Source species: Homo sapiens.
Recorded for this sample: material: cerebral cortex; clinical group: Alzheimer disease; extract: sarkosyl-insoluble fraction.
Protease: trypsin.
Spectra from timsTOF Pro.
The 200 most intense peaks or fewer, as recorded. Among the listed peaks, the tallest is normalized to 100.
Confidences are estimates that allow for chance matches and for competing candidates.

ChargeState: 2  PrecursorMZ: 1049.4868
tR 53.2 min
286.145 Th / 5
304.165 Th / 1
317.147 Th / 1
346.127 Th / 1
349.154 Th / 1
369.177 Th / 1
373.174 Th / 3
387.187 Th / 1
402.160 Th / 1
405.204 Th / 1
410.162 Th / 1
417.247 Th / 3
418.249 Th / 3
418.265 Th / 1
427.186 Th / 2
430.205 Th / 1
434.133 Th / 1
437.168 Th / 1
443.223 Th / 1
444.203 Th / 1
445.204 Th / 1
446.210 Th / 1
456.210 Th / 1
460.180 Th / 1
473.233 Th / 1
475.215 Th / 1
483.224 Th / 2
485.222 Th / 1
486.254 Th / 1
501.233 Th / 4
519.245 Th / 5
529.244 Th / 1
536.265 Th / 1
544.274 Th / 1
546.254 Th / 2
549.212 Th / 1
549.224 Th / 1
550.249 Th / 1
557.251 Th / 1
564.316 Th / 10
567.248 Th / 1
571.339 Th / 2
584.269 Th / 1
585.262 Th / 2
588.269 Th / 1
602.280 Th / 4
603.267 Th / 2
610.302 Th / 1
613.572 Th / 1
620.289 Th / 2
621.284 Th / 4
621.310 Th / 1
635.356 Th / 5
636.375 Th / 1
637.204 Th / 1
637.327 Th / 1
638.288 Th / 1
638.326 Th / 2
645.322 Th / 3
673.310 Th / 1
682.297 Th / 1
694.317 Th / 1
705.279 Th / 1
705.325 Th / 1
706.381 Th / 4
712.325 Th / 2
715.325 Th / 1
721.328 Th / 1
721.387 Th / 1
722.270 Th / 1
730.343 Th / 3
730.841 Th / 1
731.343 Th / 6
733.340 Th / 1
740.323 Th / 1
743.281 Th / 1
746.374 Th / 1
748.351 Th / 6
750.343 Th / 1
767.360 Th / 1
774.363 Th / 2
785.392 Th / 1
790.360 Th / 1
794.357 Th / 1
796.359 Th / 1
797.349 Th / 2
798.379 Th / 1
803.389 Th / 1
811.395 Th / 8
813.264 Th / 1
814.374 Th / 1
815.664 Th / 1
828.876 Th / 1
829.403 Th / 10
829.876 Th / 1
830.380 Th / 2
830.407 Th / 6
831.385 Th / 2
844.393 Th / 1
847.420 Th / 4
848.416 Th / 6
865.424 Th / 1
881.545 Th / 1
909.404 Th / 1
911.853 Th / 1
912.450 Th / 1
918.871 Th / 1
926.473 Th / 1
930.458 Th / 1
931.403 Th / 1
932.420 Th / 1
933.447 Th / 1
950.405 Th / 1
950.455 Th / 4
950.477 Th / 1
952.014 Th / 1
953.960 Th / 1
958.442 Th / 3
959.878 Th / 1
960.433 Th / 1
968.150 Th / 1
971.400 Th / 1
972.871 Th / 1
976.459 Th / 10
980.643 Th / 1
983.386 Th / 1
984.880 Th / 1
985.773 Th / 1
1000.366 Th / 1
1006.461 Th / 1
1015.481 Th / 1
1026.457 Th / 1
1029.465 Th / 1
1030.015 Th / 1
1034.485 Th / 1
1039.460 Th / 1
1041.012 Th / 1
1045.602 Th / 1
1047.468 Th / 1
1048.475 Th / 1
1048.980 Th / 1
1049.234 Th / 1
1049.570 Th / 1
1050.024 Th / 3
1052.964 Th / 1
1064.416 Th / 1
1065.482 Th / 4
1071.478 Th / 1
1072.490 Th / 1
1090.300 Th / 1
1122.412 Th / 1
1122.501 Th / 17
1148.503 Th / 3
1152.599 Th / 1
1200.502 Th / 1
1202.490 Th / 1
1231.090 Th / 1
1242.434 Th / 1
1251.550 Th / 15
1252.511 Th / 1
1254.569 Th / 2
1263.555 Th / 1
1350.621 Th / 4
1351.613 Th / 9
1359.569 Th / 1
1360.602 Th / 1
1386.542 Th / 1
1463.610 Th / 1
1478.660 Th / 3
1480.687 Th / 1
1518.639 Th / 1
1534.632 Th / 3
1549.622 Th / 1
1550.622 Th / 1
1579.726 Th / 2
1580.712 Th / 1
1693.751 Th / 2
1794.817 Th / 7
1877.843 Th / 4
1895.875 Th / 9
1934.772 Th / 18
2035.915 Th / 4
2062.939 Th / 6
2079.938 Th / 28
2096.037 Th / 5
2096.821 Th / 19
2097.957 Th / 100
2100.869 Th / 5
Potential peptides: {"TTTTNTQVEGDDEAAFLER": 0.99}
Modifications: none | Elemental formula: C86H136N24O37 | Calculated mass: 2096.9498 Da | Matched intensity: 54% | Measured neutral mass: 2096.959 Da
Annotation:
286.145: b3-H2O
304.165: y2
317.147: int TTN
387.187: b4-H2O
405.204: b4
417.247: y3
443.223: int NTQV
445.204: int TNTQ
446.210: int TNTQ M+1
501.233: b5-H2O
519.245: b5
564.316: y4
602.280: b6-H2O
603.267: b6-NH3
620.289: b6
635.356: y5
706.381: y6
730.343: b7-H2O
731.343: y13-NH3 2+
748.351: b7
790.360: y14 2+
829.403: b8-H2O
830.380: b8-NH3
830.407: b8-H2O M+1
831.385: b8-NH3 M+1
847.420: b8
933.447: y8-NH3
950.455: y8
958.442: b9-H2O
976.459: b9
1015.481: b10-H2O
1047.468: y9-H2O
1048.475: y9-H2O M+1
1065.482: y9
1122.501: y10
1148.503: b11
1251.550: y11
1263.555: b12
1350.621: y12
1463.610: b14
1478.660: y13
1534.632: b15
1579.726: y14
1693.751: y15
1794.817: b17
1877.843: y17-H2O
1895.875: y17
2097.957: precursor